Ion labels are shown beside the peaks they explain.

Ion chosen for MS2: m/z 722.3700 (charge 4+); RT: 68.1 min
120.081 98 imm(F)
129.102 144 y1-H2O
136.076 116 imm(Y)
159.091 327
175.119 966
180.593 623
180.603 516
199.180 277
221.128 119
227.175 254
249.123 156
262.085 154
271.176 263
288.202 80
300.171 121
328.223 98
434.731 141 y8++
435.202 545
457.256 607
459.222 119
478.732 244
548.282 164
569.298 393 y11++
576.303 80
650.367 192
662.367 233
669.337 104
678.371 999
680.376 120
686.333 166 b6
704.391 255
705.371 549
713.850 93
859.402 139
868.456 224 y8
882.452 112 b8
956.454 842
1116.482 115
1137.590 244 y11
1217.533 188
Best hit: EALKEDPVYK(gg)DVTFPTAPHTEVSAK (confidence 0.60)
Likely interfering peptide: ILTC(cam)PPTYGMYK, charge 2, m/z 722.36; its peaks: b2 (227.175); b3 (328.223); y7 (859.402); y8 (956.454); y9 (1116.482); y10 (1217.533)

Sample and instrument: The sample analysed here came from Phaffia rhodozyma. Experimental condition: strain: CBS 6938; genotype: wild type; material: cells; time: 12 h culture; extract: K-ε-GG ubiquitin remnant peptide enrichment. The peptides result from digestion with trypsin. Note that the data were acquired on Q Exactive HF-X with HCD fragmentation.